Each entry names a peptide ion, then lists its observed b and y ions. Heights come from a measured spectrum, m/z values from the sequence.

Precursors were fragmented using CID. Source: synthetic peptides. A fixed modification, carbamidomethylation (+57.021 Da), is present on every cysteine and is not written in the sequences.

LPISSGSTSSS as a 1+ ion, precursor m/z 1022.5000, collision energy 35
(324.2282,10) (b3)
(381.1616,11) (y4)
(411.2602,7) (b4)
(468.1936,2) (y5)
(498.2922,24) (b5)
(525.2151,12) (y6)
(555.3137,36) (b6)
(612.2471,49) (y7)
(642.3457,34) (b7)
(699.2792,100) (y8)
(743.3934,35) (b8)
(812.3632,77) (y9)
(830.4254,55) (b9)
(909.4160,82) (y10)
(917.4575,67) (b10)

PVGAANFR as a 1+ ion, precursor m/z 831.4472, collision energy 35
(254.1499,28) (b3)
(322.1874,30) (y2)
(325.1870,47) (b4)
(396.2242,78) (b5)
(436.2303,21) (y3)
(507.2674,24) (y4)
(510.2671,62) (b6)
(578.3045,28) (y5)
(635.3260,50) (y6)
(657.3355,100) (b7)
(734.3944,22) (y7)

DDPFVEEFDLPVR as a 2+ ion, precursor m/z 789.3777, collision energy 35
(328.1139,1) (b3)
(371.2401,34) (y3)
(475.1823,8) (b4)
(484.3242,19) (y4)
(574.2507,26) (b5)
(599.3511,15) (y5)
(625.8244,4) (y10++)
(674.3508,100) (y11++)
(703.2933,13) (b6)
(731.8643,6) (y12++)
(746.4196,24) (y6)
(832.3359,11) (b7)
(875.4622,17) (y7)
(979.4044,13) (b8)
(1004.5048,42) (y8)
(1094.4313,12) (b9)
(1103.5731,10) (y9)
(1207.5154,40) (b10)
(1250.6416,2) (y10)
(1403.6366,3) (b12)

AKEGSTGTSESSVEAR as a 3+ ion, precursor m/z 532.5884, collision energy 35
(175.1190,7) (y1)
(200.1394,6) (b2)
(237.6372,4) (y4++)
(246.1561,18) (y2)
(281.1532,4) (y5++)
(316.1559,3) (b7++)
(324.6692,11) (y6++)
(329.1819,3) (b3)
(366.6798,5) (b8++)
(375.1987,68) (y3)
(386.2034,5) (b4)
(389.1905,5) (y7++)
(410.1958,7) (b9++)
(432.7065,11) (y8++)
(473.2354,8) (b5)
(474.2671,100) (y4)
(483.2303,17) (y9++)
(511.7411,28) (y10++)
(518.2331,30) (b11++)
(561.2991,71) (y5)
(562.2650,26) (y11++)
(574.2831,6) (b6)
(605.7809,5) (y12++)
(611.2833,12) (b13++)
(631.3046,6) (b7)
(634.2917,3) (y13++)
(648.3311,92) (y6)
(675.8046,12) (b14++)
(698.8130,16) (y14++)
(711.3232,6) (b15++)
(732.3522,21) (b8)
(777.3737,20) (y7)
(819.3843,11) (b9)
(864.4058,8) (y8)
(948.4269,15) (b10)
(1035.4589,3) (b11)

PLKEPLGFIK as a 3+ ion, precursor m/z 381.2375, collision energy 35
(147.1128,12) (y1)
(204.1363,1) (y3++)
(211.1441,11) (b2)
(232.6470,2) (y4++)
(234.6445,14) (b4++)
(260.1969,7) (y2)
(283.1708,12) (b5++)
(289.1891,13) (y5++)
(337.7154,30) (y6++)
(339.7129,81) (b6++)
(368.2236,3) (b7++)
(402.2367,1) (y7++)
(407.2653,9) (y3)
(441.7578,19) (b8++)
(464.2867,100) (y4)
(466.2842,37) (y8++)
(468.2816,16) (b4)
(498.2999,18) (b9++)
(522.8262,41) (y9++)
(565.3344,4) (b5)
(577.3708,10) (y5)
(674.4236,14) (y6)
(678.4185,1) (b6)
(803.4662,6) (y7)
(882.5084,4) (b8)

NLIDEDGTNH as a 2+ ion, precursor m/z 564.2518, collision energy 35
(228.1343,29) (b2)
(341.2183,51) (b3)
(371.1674,3) (y3)
(428.1888,6) (y4)
(450.6883,6) (y8++)
(456.2453,7) (b4)
(507.2303,7) (y9++)
(543.2158,14) (y5)
(585.2878,2) (b5)
(672.2584,10) (y6)
(700.3148,5) (b6)
(757.3363,1) (b7)
(787.2853,100) (y7)
(900.3694,99) (y8)

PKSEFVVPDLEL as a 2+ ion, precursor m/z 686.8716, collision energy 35
(374.2286,2) (y3)
(442.2296,2) (b4)
(500.2609,2) (b9++)
(556.8030,4) (b10++)
(586.3083,80) (y5)
(589.2980,4) (b5)
(621.3243,21) (b11++)
(784.4451,1) (y7)
(787.4349,100) (b7)
(884.4876,1) (b8)
(931.5135,1) (y8)
(999.5146,7) (b9)
(1112.5986,9) (b10)
(1241.6412,1) (b11)

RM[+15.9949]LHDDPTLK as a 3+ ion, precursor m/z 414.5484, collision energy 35
(147.1128,7) (y1)
(260.1969,4) (y2)
(277.6470,14) (b4++)
(304.1438,1) (b2)
(335.1605,14) (b5++)
(361.2445,29) (y3)
(392.6740,100) (b6++)
(441.2003,4) (b7++)
(458.2973,55) (y4)
(469.7507,5) (y8++)
(491.7242,21) (b8++)
(548.2662,8) (b9++)
(554.2867,1) (b4)
(573.3243,5) (y5)
(688.3512,13) (y6)
(784.3406,4) (b6)

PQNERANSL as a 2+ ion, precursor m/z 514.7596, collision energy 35
(219.1339,11) (y2)
(226.1186,41) (b2)
(333.1768,2) (y3)
(340.1616,8) (b3)
(348.6748,3) (b6++)
(404.2140,3) (y4)
(405.6963,46) (b7++)
(449.2123,56) (b8++)
(466.2332,13) (y8++)
(469.2041,11) (b4)
(560.3151,15) (y5)
(625.3052,8) (b5)
(689.3577,15) (y6)
(696.3423,10) (b6)
(803.4006,100) (y7)
(810.3853,18) (b7)
(897.4173,3) (b8)
(931.4592,18) (y8)

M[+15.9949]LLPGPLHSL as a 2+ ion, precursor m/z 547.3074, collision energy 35
(261.1267,32) (b2)
(356.1928,4) (y3)
(374.2108,60) (b3)
(417.2476,3) (y8++)
(438.2440,1) (b8++)
(469.2769,3) (y4)
(471.2636,1) (b4)
(473.7896,2) (y9++)
(481.7600,9) (b9++)
(528.2850,1) (b5)
(566.3297,2) (y5)
(623.3511,1) (y6)
(720.4039,100) (y7)
(833.4880,9) (y8)